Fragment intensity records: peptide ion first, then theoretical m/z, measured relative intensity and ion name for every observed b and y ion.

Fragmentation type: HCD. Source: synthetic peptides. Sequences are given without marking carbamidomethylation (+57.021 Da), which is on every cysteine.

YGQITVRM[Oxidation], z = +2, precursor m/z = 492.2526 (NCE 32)
166.053|17 y1
221.092|27 b2
261.639|6 y4^2
322.154|19 y2
349.151|38 b3
382.210|3 y6^2
421.223|19 y3
522.270|100 y4
635.354|66 y5
763.413|13 y6
820.435|43 y7

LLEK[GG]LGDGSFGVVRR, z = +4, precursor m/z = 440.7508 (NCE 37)
175.119|23 y1
227.175|11 b2
265.182|2 y4^2
293.693|5 y5^2
331.220|2 y2
356.224|3 b5^2
367.227|10 y6^2
410.743|7 y7^2
430.288|3 y3
439.254|100 y8^2
496.767|15 y9^2
525.278|84 y10^2
529.357|1 y4
581.820|63 y11^2
586.378|5 y5
598.356|2 b4
702.889|5 y12^2
733.447|2 y6
767.410|3 y13^2
877.500|2 y8
1049.549|1 y10

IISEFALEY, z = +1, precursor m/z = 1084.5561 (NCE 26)
227.175|6 b2
311.124|4 y2
314.207|2 b3
424.208|4 y3
443.250|14 b4
495.245|3 y4
590.318|17 b5
642.313|8 y5
661.356|100 b6
771.356|2 y6
774.440|35 b7
858.388|3 y7
903.482|28 b8

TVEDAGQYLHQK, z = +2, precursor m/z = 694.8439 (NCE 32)
147.113|8 y1
201.123|90 b2
275.171|17 y2
330.166|9 b3
412.230|57 y3
437.233|3 y7^2
445.193|13 b4
472.751|12 y8^2
516.230|5 b5
525.314|23 y4
530.265|9 y9^2
557.762|1 b10^2
573.251|2 b6
594.786|31 y10^2
644.320|7 y11^2
688.378|31 y5
701.310|2 b7
816.436|9 y6
864.373|4 b8
873.458|63 y7
944.495|44 y8
977.457|2 b9
1059.522|52 y9
1114.516|5 b10
1188.564|100 y10
1242.575|3 b11
1287.633|1 y11

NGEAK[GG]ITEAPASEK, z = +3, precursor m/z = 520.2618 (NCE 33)
147.113|11 y1
172.072|12 b2
266.142|23 y5^2
276.155|4 y2
301.114|13 b3
301.661|3 y6^2
307.648|2 b5^2
363.187|17 y3
364.190|3 b6^2
372.151|8 b4
416.706|2 y8^2
434.225|13 y4
531.277|100 y5
594.317|2 y10^2
602.314|46 y6
614.289|9 b5
629.836|3 y11^2
722.868|3 y13^2
727.373|5 b6
731.357|35 y7
828.421|1 b7
832.405|42 y8
945.489|13 y9
957.464|2 b8

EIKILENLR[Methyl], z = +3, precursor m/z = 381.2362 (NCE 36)
189.135|100 y1
243.134|5 b2
302.219|53 y2
371.229|3 b3
416.262|87 y3
450.287|1 y7^2
484.313|8 b4
545.304|49 y4
658.388|20 y5
771.472|10 y6